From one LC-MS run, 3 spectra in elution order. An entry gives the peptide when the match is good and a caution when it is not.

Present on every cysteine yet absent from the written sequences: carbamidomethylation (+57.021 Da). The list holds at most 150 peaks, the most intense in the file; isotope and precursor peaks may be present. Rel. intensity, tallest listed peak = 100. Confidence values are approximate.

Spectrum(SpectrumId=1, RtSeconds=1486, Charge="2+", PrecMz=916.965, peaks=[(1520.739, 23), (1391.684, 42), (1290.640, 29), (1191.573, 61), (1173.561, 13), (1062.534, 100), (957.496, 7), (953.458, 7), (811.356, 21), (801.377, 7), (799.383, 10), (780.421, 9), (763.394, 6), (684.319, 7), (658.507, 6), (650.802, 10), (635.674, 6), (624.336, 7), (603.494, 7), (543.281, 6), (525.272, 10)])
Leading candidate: AAAVETVEPTTDSSIVDK, 90%
Bonds covered: 6 of 17
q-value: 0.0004
Residues whose order the peaks leave open: A1-V4, P9-T11, D12-K18
Fragment ions: 763.394 y7, 1062.534 y10, 1191.573 y11, 1290.640 y12, 1391.684 y13, 1520.739 y14, 543.281 b6, 1173.561 y11-H2O, 525.272 b6-H2O, 624.336 b7-H2O

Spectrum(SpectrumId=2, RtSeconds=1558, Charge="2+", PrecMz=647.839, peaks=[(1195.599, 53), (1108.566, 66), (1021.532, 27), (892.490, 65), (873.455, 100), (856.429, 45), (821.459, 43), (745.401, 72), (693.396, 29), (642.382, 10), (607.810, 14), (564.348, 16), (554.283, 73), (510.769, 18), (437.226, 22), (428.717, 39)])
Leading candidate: VSSEAQEYILR, 99%
Bonds covered: 7 of 10
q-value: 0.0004
Residues whose order the peaks leave open: Y8-R11
Fragment ions: 564.348 y4, 693.396 y5, 821.459 y6, 892.490 y7, 1021.532 y8, 1108.566 y9, 1195.599 y10

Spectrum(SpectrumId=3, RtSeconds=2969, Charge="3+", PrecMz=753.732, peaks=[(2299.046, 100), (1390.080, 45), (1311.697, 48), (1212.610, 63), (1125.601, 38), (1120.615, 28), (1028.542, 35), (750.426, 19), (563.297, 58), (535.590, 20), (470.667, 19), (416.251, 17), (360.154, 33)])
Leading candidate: [Acetyl]-M[Oxidation]LGIFSGAIVSPPEELVAAGSR, 60%
Fragment ions: 1028.542 y10, 1125.601 y11, 563.297 y11++, 1212.610 y12, 1311.697 y13, 360.154 b3

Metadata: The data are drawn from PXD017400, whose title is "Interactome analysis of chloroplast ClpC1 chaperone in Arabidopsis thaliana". The sample was prepared from Arabidopsis thaliana. Strep-Tactin XT affinity purification, SDS-PAGE, 6 gel slices per lane, in-gel trypsin digestion, nanoLC C18 100 min gradient, Q Exactive data-dependent MS/MS. Proteolysis: trypsin. Which instrument? Q Exactive.